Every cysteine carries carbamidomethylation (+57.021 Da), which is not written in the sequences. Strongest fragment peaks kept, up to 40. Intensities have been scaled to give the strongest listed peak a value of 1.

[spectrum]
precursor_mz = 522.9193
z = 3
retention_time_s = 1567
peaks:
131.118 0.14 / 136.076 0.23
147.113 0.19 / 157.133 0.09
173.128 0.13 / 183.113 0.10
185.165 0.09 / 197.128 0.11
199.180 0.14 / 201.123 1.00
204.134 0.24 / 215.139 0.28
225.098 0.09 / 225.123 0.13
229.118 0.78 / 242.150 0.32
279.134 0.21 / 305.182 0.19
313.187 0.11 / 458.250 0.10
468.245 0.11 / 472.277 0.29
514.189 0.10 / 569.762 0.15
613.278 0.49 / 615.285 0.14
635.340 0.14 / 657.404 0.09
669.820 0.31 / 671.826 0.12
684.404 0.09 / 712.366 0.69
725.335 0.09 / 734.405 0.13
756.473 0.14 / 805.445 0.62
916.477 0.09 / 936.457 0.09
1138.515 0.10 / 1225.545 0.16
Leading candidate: VEISSDSHPFYTGK
ID confidence: high, 99%
Next best: none
PTMs: none; Formula: C70H103N17O24; Mass error: -0.1 ppm; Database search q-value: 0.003; Observed mass: 1565.736 Da
Ion assignments: 136.076 -> Imm-Y, 147.113 -> y1, 201.123 -> a2, 204.134 -> y2, 225.098 -> internal-SH, 229.118 -> b2, 305.182 -> y3, 468.245 -> y4, 569.762 -> y10²⁺, 613.278 -> y11²⁺, 669.820 -> y12²⁺, 712.366 -> y6, 725.335 -> y13-H2O²⁺, 936.457 -> y8, 1138.515 -> y10, 1225.545 -> y11

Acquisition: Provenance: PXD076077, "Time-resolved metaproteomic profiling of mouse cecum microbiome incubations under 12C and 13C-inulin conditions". Digestion was done with trypsin. Mass spectrometer Orbitrap Fusion, fragmentation HCD.